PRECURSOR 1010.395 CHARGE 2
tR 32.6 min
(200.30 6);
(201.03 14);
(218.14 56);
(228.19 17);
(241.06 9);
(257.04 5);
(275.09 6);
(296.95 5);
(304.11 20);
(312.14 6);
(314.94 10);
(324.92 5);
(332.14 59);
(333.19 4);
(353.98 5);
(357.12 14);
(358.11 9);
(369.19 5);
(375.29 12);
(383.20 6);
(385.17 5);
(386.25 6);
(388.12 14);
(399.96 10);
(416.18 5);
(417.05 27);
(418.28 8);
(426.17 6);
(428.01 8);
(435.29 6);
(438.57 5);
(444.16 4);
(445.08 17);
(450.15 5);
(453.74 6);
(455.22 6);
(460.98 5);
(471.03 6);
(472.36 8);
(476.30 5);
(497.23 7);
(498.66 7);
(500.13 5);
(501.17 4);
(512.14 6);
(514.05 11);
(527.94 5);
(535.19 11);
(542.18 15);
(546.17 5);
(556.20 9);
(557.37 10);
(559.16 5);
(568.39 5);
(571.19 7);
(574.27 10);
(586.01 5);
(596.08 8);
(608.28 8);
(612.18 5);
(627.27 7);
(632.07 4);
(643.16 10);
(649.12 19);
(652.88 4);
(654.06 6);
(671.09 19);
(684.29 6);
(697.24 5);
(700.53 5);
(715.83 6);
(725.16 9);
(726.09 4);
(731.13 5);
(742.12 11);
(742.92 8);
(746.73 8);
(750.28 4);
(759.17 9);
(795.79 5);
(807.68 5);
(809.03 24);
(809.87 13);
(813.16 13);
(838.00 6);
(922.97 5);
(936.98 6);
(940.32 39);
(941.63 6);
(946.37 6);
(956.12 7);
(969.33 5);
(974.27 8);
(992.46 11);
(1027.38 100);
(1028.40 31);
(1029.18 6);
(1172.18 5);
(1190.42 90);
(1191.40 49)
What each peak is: 1027.38 y8 | 1190.42 y9 | 332.14 b3 | 218.14 b2 | 1191.40 y9 iso1 | 940.32 y7 | 1028.40 y8 iso1 | 417.05 a4 | 304.11 y2 or a3 | 649.12 y5 | 671.09 b6-NH3 | 445.08 b4 | 357.12 y3-H2O | 813.16 b8-NH3 | 375.29 y3 | 742.12 b7-NH3 | 535.19 y4 | 557.37 b5-NH3 | 314.94 b3-NH3 | 574.27 b5 | 759.17 b7 | 556.20 b5-H2O | 428.01 b4-NH3 | 546.17 a5
Top candidate: GC(cam)NIENAAYSMC(cam)NC(cam)AER
How sure: very high
Molecular formula: C77H122N26O30S4 | Calculated monoisotopic mass: 2018.7703 Da | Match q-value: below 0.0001 | Measured neutral mass: 2018.775 Da | Residues the ladder does not order: G1-C2, N6-A7, M11-C12, A15-R17

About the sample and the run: This one is from Bacillus subtilis subsp. subtilis NCIB 3610 = ATCC 6051 = DSM 10. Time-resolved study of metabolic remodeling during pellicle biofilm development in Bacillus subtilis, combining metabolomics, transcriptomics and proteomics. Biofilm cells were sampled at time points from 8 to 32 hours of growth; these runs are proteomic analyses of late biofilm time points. Sample details: strain: NCIB 3610; material: pellicle biofilm cells; time: 28 h. The enzyme used for digestion was trypsin. Method used for fragmentation: HCD. The fragment scans are low resolution (about ±0.5 m/z).